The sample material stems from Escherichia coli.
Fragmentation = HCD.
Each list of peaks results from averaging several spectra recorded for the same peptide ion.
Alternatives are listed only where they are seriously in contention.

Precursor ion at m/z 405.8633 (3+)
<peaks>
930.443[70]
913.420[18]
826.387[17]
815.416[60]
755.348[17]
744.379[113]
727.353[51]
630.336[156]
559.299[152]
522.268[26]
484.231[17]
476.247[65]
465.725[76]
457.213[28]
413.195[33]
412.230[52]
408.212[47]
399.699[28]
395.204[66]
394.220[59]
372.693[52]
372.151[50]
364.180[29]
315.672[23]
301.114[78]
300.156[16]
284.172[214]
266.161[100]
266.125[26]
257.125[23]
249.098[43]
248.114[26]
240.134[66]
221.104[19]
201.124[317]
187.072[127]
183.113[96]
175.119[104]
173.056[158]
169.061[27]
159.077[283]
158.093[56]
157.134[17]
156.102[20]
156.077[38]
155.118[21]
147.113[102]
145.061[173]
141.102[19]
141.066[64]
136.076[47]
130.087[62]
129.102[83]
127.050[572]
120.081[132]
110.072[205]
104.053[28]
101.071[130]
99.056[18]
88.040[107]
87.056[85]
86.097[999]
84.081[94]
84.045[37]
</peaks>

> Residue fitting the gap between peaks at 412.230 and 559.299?
Taking the difference yields 147.069, in agreement with phenylalanine (F), residue mass 147.068.

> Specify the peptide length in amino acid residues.
Length: 11 residues.

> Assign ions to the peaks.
{"y1": 147.113, "y2": 284.172, "y3": 412.230, "y4": 559.299, "y5": 630.336, "y5^2": 315.672, "y6": 744.379, "y6^2": 372.693, "y7": 815.416, "y7^2": 408.212, "y8": 930.443, "y8^2": 465.725, "y9^2": 522.268, "b2": 173.056, "y1-18": 129.102, "y1-17": 130.087, "y2-18": 266.161, "y3-18": 394.220, "y3-17": 395.204, "y6-17": 727.353, "y6-17^2": 364.180, "y7-17^2": 399.699, "y8-17": 913.420, "y8-17^2": 457.213, "a2": 145.061, "DA-28 internal": 159.077, "DA internal": 187.072, "ANA internal": 257.125, "QH internal": 266.125, "IDA internal": 300.156, "DAN internal": 301.114, "DANA internal": 372.151, "FQH internal": 413.195, "AFQH internal": 484.231, "Q-17 immonium": 84.045, "K-17 immonium": 84.081, "L/I immonium": 86.097, "N immonium": 87.056, "D immonium": 88.040, "Q immonium": 101.071, "H immonium": 110.072, "F immonium": 120.081}

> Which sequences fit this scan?
GDIDANAFQHK - very high

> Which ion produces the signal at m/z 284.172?
The identity of the m/z 284.172 peak is y2: the last 2 residues (HK), charge 1+.

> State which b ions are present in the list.
b2.

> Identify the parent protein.
D-methionine-binding lipoprotein MetQ (metQ, P28635), residues 79 to 89.

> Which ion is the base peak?
Ion L/I immonium is the peak at m/z 86.097: the immonium ion of leucine or isoleucine.